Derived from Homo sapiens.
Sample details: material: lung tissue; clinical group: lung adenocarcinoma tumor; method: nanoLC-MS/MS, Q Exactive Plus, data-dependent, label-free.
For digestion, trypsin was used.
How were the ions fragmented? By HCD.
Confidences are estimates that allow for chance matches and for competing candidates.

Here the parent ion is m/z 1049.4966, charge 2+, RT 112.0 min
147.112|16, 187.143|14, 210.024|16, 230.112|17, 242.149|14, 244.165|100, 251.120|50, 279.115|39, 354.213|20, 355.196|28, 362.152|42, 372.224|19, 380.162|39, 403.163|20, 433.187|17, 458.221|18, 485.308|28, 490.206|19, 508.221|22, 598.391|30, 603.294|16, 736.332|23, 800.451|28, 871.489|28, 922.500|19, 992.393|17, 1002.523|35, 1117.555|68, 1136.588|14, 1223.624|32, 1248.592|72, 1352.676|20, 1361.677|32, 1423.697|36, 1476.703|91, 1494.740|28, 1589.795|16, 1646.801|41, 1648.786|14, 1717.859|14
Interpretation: MFTAGIDLMDMASDILQPK picked at isotope +1 (prob. 0.90)
Modified residues: none | Elemental formula: C91H149N21O29S3 | Calculated mass: 2095.9992 Da | Explained intensity: 80% | Cleavages seen: 16 of 18 | Precursor neutral mass: 2096.979 Da (M+1 peak) | Order taken from the database: M1-F2, S13-D14
Annotated peaks: 147.112 -> y1, 230.112 -> int. TAG, 242.149 -> int. LQ, 244.165 -> y2, 251.120 -> a2, 279.115 -> b2, 354.213 -> y3-18, 355.196 -> y3-17, 362.152 -> b3-18, 372.224 -> y3, 380.162 -> b3, 433.187 -> b4-18, 485.308 -> y4, 490.206 -> b5-18, 508.221 -> b5, 598.391 -> y5, 603.294 -> b6-18, 736.332 -> b7, 800.451 -> y7, 871.489 -> y8, 1002.523 -> y9, 1117.555 -> y10, 1248.592 -> y11, 1361.677 -> y12, 1476.703 -> y13, 1589.795 -> y14, 1646.801 -> y15, 1717.859 -> y16